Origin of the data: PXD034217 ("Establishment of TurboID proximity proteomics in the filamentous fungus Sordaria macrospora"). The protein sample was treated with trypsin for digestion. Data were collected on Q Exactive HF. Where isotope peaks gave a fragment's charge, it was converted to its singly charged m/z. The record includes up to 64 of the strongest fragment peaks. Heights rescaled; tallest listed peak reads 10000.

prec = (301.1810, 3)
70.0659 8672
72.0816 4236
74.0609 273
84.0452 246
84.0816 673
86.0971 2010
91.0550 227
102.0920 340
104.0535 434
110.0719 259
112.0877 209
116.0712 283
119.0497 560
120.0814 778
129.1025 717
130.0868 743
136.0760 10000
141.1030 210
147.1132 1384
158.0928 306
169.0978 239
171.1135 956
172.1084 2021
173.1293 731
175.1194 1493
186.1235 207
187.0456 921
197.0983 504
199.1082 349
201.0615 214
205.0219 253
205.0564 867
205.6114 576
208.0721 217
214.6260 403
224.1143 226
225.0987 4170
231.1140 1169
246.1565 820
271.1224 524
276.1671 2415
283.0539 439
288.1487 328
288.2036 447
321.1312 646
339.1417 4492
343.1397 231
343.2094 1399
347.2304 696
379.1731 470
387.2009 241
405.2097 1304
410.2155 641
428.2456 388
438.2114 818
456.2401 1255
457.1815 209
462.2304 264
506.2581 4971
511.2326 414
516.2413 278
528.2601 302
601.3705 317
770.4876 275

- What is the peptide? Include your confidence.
  1) MRPAVSIK	very likely

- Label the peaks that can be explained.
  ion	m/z
y1	147.1132
y1^2	74.0609
y3	347.2304
y7	770.4876
b2	288.1487
b4	456.2401
y1-18	129.1025
y1-17	130.0868
b2-17	271.1224
a4	428.2456
Imm-P	70.0659
Imm-V	72.0816
Imm-K-17	84.0816
Imm-L/I	86.0971
Imm-M	104.0535
Imm-R-17	112.0877

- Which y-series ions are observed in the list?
  y1, y3 and y7.